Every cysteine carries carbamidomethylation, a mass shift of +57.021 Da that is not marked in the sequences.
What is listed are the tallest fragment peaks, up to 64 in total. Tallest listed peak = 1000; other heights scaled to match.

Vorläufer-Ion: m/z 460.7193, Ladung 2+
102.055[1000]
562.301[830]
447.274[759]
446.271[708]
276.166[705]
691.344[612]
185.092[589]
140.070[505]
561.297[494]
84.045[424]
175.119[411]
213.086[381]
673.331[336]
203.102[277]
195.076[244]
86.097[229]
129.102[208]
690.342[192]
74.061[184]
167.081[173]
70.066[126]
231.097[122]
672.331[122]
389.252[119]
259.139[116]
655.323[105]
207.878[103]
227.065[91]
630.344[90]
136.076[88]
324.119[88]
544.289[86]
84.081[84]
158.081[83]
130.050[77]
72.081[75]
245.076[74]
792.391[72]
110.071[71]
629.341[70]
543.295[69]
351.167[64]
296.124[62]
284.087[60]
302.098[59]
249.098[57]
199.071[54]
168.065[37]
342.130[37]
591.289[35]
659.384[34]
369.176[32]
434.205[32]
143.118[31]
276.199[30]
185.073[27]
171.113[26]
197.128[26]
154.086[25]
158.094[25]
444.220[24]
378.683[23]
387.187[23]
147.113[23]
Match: ETEDGLTR (confidence 99%)
Formula: C36H61N11O17; Calculated mass: 919.4247 Da; Precursor mass error: -0.7 ppm; Backbone bonds with an ion: 6 of 7; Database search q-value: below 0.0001; Organism: Amycolatopsis mediterranei; Observed mass: 919.424 Da
Peak assignments:
ion	m/z
imm. T	74.061
imm. E-H2O	84.045
imm. L/I	86.097
a1	102.055
GL-CO internal	143.118
y1-NH3	158.094
GL internal	171.113
y1	175.119
a2	203.102
b2-H2O	213.086
ED-H2O internal	227.065
b2	231.097
ED internal	245.076
y2-NH3	259.139
y2	276.166
EDG-H2O internal	284.087
EDG internal	302.098
b3-H2O	342.130
DGLT internal	387.187
y3	389.252
y4	446.271
y5	561.297
y6-H2O	672.331
y6	690.342

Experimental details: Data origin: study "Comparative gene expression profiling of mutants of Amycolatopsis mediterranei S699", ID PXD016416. Biological source: Amycolatopsis mediterranei S699. Experimental condition: material: cells. Proteolysis: trypsin. Which instrument? Q Exactive.